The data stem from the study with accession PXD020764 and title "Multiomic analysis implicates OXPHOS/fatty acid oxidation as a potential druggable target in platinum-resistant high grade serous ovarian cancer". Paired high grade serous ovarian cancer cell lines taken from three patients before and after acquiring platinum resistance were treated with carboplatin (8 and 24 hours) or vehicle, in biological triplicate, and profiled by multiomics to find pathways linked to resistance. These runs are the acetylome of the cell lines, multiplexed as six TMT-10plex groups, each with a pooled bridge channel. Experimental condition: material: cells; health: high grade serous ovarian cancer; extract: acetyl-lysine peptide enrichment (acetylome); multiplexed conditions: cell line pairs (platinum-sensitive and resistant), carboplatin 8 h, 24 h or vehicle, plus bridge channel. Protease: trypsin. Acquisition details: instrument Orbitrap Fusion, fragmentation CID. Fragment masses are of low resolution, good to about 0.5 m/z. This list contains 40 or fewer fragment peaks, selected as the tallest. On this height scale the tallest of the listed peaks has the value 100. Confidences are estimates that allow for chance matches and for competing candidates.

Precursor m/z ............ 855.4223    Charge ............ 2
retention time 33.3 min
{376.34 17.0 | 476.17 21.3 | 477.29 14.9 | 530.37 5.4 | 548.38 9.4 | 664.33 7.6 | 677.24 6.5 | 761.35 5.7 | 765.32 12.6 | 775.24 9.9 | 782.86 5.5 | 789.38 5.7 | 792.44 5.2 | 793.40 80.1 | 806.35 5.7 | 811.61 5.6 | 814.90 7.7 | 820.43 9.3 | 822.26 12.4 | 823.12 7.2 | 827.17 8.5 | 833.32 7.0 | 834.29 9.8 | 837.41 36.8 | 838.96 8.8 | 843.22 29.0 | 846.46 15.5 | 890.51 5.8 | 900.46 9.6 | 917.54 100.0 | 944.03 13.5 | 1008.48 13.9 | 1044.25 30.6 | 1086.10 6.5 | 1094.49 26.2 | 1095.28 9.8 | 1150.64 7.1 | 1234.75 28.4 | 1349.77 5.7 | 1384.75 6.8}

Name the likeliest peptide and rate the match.
(tmt)-MDSTEPPYSQK(ac)R - very high

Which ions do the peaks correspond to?
- y6, 820.43
- y7, 917.54
- y10, 1234.75
- y11, 1349.77
- b2, 476.17
- b4, 664.33
- b5, 793.40
- b6, 890.51
- b8, 1150.64
- y7-NH3, 900.46
- b5-H2O, 775.24
- a5, 765.32
- p-H2O^2, 846.46

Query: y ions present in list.
y6, y7, y10 and y11.